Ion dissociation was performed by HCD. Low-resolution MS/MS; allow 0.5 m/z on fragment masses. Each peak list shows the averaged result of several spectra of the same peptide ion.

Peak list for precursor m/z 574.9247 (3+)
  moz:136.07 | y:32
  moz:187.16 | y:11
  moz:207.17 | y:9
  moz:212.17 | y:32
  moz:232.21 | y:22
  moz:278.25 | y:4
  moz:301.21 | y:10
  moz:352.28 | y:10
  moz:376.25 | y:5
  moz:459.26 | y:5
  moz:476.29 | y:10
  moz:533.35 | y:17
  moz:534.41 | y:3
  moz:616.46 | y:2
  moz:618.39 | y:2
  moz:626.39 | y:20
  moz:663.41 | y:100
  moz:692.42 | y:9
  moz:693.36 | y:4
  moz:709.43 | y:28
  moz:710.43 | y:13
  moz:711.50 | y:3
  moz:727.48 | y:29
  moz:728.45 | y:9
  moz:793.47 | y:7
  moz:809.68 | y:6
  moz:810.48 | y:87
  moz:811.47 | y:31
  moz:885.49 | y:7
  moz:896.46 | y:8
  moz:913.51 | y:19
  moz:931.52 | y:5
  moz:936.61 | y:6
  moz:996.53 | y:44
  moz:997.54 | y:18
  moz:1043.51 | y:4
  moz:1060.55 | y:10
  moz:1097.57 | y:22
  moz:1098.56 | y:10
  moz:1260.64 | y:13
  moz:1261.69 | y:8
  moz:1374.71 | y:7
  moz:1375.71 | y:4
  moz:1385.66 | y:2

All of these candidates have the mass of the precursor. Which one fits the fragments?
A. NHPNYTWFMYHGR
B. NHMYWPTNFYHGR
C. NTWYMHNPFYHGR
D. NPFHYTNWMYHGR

NHPNYTWFMYHGR, choice A.

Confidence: 95%
Peaks accounted for:
232.21  y2
663.41  y5
810.48  y6
996.53  y7
1097.57  y8
1260.64  y9
1374.71  y10
459.26  y10^3
626.39  b5
727.48  b6
913.51  b7
1060.55  b8
352.28  y3-NH3
793.47  y6-NH3
709.43  b6-H2O
896.46  b7-NH3
1043.51  b8-NH3
885.49  a7
136.07  Y immonium
710.43  b6-H2O+i
728.45  b6+i
811.47  y6+i
997.54  y7+i
1098.56  y8+i
1261.69  y9+i
1375.71  y10+i